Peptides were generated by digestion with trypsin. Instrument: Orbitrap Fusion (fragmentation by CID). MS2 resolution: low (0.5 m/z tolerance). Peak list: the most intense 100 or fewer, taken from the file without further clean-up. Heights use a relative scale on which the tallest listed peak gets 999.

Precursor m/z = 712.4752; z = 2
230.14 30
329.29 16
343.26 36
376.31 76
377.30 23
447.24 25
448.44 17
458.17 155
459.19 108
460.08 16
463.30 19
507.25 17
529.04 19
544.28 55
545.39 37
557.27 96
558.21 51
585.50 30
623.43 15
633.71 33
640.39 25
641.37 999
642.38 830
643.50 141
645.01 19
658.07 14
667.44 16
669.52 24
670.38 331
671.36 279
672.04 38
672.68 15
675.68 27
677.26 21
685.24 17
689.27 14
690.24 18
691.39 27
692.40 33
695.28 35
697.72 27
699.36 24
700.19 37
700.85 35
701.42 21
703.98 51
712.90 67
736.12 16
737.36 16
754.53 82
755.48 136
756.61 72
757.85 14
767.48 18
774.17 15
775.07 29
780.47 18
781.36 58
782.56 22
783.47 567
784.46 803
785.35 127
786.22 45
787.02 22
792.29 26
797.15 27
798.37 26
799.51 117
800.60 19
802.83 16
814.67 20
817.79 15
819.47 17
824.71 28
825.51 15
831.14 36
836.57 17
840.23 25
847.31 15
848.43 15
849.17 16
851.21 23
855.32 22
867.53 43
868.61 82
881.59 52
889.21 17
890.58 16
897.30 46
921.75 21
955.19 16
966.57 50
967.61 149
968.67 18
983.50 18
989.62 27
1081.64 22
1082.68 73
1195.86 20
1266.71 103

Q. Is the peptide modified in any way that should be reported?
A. Yes, this peptide has a TMT 6/10/11-plex tag on the N-terminus and a TMT 6/10/11-plex tag on K9.

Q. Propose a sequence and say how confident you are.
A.
  [+229.1629]-LDVLIPPAK[+229.1629] [confident]

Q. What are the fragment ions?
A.
b1+ 343.26
y1+ 376.31
y1+ iso1 377.30
y2+ 447.24
b2+ 458.17
y3+ 544.28
b3+ 557.27
y4+ 641.37
b4+ 670.38
y5+ 754.53
a5+ 755.48
b5+ 783.47
y6+ 867.53
y7+ 966.57
y8+ 1081.64

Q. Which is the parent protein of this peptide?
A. ATP-dependent protease ATPase subunit HslU (hslU, P0A6H6), residues 132 to 140.

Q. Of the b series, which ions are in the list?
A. b1, b2, b3, b4 and b5.

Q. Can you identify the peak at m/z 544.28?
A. For m/z 544.28, the assignment is y3+: the last 3 residues (PAK), charge 1+.